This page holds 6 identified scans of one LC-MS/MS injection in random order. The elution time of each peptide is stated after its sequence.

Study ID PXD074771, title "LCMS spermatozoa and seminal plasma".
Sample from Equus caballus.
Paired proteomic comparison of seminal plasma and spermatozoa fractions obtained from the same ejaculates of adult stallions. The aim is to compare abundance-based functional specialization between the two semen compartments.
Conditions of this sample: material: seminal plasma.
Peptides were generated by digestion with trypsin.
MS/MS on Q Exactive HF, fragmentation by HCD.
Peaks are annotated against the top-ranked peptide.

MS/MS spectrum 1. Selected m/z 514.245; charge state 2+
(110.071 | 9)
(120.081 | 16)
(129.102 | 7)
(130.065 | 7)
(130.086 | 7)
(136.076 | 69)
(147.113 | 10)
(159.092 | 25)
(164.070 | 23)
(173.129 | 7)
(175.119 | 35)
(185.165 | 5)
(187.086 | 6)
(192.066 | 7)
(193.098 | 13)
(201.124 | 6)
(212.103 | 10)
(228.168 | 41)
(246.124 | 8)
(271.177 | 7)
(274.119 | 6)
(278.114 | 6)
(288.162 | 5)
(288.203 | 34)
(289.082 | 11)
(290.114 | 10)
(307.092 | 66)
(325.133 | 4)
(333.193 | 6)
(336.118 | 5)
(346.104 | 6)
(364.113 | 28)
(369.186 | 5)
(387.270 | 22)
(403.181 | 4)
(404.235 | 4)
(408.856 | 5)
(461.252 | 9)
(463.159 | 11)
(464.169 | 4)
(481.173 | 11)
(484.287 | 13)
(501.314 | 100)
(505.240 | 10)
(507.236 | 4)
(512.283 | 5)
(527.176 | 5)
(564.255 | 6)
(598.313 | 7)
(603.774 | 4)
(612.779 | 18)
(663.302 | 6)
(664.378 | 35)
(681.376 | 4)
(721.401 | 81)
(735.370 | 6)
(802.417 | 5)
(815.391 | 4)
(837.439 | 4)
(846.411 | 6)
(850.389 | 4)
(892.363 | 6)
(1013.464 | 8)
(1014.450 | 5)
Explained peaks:
- y1 +R, 175.119
- y2 +L, 288.203
- y3 +V, 387.270
- y4 +N, 501.314
- y5 +Y, 664.378
- y6 +G, 721.401
- b1 +[+27.9949]-Y, 192.066
- b2 +D, 307.092
- b3 +G, 364.113
- b4 +Y, 527.176
- y2-17, 271.177
- y4-17, 484.287
- b2-18, 289.082
- b3-18, 346.104
- a1, 164.070
- a3, 336.118
- parent-18(2+), 505.240
- internal-YN, 278.114
- Imm-Y, 136.076
Candidates:
1. [+27.9949]-YDGYNVLR [85%]
Eluted at 38.0 min

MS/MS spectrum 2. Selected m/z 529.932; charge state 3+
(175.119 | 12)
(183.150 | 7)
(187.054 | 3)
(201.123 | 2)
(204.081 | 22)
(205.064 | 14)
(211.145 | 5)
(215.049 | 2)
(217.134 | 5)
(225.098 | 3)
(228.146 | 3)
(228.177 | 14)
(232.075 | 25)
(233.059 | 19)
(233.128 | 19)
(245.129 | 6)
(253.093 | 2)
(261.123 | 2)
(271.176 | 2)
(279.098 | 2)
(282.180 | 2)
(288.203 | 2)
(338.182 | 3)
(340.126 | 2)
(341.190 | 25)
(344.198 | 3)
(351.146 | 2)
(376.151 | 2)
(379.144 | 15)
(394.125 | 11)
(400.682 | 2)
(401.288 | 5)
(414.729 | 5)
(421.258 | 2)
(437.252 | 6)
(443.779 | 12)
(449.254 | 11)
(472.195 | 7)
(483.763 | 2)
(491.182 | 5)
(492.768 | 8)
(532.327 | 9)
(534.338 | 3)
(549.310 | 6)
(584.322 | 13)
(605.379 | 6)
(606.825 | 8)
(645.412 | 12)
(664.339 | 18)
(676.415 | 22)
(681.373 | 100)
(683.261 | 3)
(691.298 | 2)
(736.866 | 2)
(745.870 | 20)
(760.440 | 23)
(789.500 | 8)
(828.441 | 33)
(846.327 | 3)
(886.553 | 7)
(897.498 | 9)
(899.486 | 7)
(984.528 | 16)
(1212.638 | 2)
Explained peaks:
- y1 +R, 175.119
- y2 +L, 288.203
- y3 +L, 401.288
- y4 +M, 532.327
- y5 +L, 645.412
- y6 +D, 760.440
- y7 +H, 897.498
- y7(2+), 449.254
- y8 +S, 984.528
- y8(2+), 492.768
- y9(2+) +I, 549.310
- y10 +D, 1212.638
- y10(2+), 606.825
- y11(2+) +D, 664.339
- y12(2+) +Y, 745.870
- b2 +PY, 261.123
- b3 +D, 376.151
- b4 +D, 491.182
- b6 +IS, 691.298
- b8(2+) +HD, 472.195
- y2-17, 271.176
- y8-18(2+), 483.763
- y12-18(2+), 736.866
- a2, 233.128
- internal-ISH, 338.182
- internal-SHD, 340.126
- internal-YDD, 394.125
Candidates:
1. PYDDISHDLMLLR [99%]
Eluted at 40.5 min

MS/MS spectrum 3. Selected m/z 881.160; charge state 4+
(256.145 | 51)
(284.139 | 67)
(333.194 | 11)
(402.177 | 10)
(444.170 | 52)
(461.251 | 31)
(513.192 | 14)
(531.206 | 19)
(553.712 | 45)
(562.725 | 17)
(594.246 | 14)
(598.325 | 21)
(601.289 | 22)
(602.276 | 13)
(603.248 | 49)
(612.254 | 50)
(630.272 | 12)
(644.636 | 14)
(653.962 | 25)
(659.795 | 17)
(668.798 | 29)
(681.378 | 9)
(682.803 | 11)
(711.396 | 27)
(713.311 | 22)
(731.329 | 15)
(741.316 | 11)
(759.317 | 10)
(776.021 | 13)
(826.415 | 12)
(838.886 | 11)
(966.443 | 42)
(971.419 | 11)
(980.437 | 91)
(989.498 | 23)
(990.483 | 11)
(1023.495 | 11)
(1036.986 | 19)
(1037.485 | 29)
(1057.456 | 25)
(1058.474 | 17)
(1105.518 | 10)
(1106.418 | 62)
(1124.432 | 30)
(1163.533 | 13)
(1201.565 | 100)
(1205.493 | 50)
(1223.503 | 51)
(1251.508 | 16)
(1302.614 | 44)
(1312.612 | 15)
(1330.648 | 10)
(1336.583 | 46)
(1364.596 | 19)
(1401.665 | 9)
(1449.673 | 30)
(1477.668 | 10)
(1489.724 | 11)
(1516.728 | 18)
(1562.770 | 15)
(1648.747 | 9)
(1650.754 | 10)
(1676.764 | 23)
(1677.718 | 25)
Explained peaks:
- y2 +WK, 333.194
- y4 +GA, 461.251
- y6 +LH, 711.396
- y7 +D, 826.415
- y8 +Y, 989.498
- y10 +PD, 1201.565
- y10(2+), 601.289
- y11 +T, 1302.614
- y12 +V, 1401.665
- y13 +S[+27.9949], 1516.728
- y14 +C[+57.0215], 1676.764
- y14(2+), 838.886
- y16(2+) +PW, 980.437
- y16(3+), 653.962
- y17(2+) +I, 1036.986
- b3 +TYH, 402.177
- b10, 1124.432
- b10(2+), 562.725
- b11 +V, 1223.503
- b11(2+), 612.254
- b12 +L, 1336.583
- b12(2+), 668.798
- b13 +L, 1449.673
- b14 +I, 1562.770
- y16-18(2+), 971.419
- b10-18, 1106.418
- b10-18(2+), 553.712
- b11-18, 1205.493
- b11-18(2+), 603.248
- b12-18(2+), 659.795
- internal-PW-28, 256.145
- internal-PW, 284.139
- internal-PWC[+57.0215], 444.170
- internal-PWC[+57.0215]S[+27.9949]VT, 759.317
- y17(2+) M+1, 1037.485
Candidates:
1. TYHTC[+57.0215]TTDGSVLLIPWC[+57.0215]S[+27.9949]VTPDYDLHGAWK [85%]
Eluted at 44.3 min

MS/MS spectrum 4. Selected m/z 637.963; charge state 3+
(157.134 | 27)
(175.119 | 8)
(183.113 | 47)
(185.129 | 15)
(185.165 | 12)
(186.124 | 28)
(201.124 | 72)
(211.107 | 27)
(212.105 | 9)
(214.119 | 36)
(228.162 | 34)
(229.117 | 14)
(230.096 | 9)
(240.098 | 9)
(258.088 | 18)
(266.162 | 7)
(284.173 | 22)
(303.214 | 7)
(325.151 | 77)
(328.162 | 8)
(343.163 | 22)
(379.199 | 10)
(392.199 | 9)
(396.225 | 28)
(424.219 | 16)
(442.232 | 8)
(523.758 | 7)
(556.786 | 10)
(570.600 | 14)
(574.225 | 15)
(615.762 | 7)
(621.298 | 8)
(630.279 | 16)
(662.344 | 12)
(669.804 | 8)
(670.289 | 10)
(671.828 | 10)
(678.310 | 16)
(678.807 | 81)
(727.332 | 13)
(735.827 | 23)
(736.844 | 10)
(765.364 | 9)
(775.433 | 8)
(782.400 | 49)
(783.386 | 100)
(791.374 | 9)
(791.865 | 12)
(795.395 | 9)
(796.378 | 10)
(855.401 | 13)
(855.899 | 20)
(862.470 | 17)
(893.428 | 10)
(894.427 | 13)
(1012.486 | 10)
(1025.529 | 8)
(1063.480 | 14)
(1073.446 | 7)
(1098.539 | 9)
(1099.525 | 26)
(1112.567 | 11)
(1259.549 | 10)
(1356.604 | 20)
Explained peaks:
- y2 +HK, 284.173
- y6, 783.386
- y6(2+), 392.199
- y8 +TQ, 1012.486
- y9 +S, 1099.525
- y10 +C[+57.0215], 1259.549
- y10(2+), 630.279
- y11 +P, 1356.604
- y11(2+), 678.807
- y12(2+) +N, 735.827
- b2 +EV, 229.117
- b3 +N, 343.163
- b4 +V, 442.232
- y2-18, 266.162
- y7-17, 894.427
- y11-18(2+), 669.804
- y11-17(2+), 670.289
- b2-18, 211.107
- b3-18, 325.151
- b4-18, 424.219
- a2, 201.124
- internal-VN-28, 186.124
- internal-NP, 212.105
- internal-VN, 214.119
- internal-NVN, 328.162
Candidates:
1. EVNVNPC[+57.0215]STQPC[+57.0215]Q[+0.9840]LHK [90%]
2. EVNVNPC[+57.0215]STQ[+0.9840]PC[+57.0215]QLHK [5%]
Eluted at 24.5 min

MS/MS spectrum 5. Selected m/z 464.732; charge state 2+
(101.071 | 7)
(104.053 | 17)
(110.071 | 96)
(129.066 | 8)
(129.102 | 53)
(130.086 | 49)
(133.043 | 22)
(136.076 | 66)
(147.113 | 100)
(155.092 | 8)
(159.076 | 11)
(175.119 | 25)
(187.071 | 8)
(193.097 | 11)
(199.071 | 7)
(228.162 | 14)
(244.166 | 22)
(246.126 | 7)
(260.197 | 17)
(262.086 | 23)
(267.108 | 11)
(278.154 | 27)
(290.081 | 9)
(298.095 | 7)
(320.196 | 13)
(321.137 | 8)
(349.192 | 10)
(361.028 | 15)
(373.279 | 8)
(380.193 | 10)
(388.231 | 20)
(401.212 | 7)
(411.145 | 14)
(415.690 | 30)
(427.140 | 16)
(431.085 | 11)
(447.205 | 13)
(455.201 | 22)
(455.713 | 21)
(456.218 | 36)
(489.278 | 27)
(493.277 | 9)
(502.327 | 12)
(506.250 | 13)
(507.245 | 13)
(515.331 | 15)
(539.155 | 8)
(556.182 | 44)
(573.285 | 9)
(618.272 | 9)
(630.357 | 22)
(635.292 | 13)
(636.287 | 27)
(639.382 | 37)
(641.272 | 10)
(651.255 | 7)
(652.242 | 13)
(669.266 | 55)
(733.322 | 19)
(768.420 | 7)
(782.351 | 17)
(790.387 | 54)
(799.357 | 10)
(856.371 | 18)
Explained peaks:
- y1 +K, 147.113
- y2 +L, 260.197
- y3 +L, 373.279
- y4 +E, 502.327
- y5 +H, 639.382
- y5(2+), 320.196
- y6 +E, 768.420
- b2 +C[+57.0215]E, 290.081
- b3 +H, 427.140
- b4 +E, 556.182
- b5 +L, 669.266
- b6 +L, 782.351
- y1-18, 129.102
- y1-17, 130.086
- b5-18, 651.255
- a1, 133.043
- a2, 262.086
- a5, 641.272
- parent-17(2+), 456.218
- internal-EH, 267.108
- internal-HEL, 380.193
- internal-HELL, 493.277
- Imm-H, 110.071
Candidates:
1. C[+57.0215]EHELLK [99%]
Eluted at 10.5 min

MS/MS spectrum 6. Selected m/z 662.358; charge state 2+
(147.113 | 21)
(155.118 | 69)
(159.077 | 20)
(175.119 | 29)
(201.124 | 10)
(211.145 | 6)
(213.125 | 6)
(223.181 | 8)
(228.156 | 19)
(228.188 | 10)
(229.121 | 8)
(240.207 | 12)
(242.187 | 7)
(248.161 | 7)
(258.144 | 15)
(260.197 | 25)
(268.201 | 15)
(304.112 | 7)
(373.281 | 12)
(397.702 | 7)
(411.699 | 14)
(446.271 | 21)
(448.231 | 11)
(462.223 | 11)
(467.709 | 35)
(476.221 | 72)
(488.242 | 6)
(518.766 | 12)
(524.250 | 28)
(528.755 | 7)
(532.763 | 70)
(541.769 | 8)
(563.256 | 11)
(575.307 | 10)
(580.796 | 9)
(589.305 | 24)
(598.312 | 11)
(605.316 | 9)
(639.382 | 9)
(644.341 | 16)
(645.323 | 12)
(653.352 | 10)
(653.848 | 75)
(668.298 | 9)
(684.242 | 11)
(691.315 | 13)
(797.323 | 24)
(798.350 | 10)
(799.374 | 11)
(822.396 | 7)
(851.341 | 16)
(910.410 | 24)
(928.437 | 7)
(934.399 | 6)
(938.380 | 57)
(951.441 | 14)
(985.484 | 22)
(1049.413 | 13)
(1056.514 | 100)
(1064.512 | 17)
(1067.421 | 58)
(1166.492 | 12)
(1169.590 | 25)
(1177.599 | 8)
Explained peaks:
- y1 +K, 147.113
- y2 +L, 260.197
- y3 +L, 373.281
- y5 +HE, 639.382
- y8 +GC[+57.0215]E, 985.484
- y9 +A, 1056.514
- y9(2+), 528.755
- y10 +I, 1169.590
- b1 +[+26.0157]-K, 155.118
- b2 +I, 268.201
- b7, 822.396
- b7(2+), 411.699
- b8 +E, 951.441
- b8(2+), 476.221
- b9 +L, 1064.512
- b9(2+), 532.763
- b10 +L, 1177.599
- b10(2+), 589.305
- y2-18, 242.187
- b8-17, 934.399
- b8-17(2+), 467.709
- b9-17(2+), 524.250
- b10-17(2+), 580.796
- a2, 240.207
- parent-18(2+), 653.352
- parent-17(2+), 653.848
Candidates:
1. [+26.0157]-KIAGC[+57.0215]EHELLK [90%]
Eluted at 20.5 min